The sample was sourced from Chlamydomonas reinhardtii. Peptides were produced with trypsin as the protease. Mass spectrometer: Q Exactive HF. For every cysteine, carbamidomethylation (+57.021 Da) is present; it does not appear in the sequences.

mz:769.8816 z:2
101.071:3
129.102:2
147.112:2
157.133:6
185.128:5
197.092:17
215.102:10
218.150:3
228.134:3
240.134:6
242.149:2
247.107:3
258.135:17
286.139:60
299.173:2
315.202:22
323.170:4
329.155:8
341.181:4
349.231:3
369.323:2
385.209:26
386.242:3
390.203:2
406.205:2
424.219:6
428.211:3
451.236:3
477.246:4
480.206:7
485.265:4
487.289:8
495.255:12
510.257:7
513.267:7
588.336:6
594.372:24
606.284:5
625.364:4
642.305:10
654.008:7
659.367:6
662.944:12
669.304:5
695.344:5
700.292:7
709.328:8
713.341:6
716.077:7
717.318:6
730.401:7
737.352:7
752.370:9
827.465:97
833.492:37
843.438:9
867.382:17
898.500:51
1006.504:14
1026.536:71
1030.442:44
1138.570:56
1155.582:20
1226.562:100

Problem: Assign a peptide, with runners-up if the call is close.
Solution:
1. AIQPVYNNEYEAK	95%

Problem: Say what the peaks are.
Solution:
147.11 → y1
218.15 → y2
510.26 → y4
867.38 → y7
1030.44 → y8
1226.56 → y10
185.13 → b2
129.10 → y1-H2O
669.30 → y11-NH3++
157.13 → a2
717.32 → PVYNNE internal
101.07 → imm Q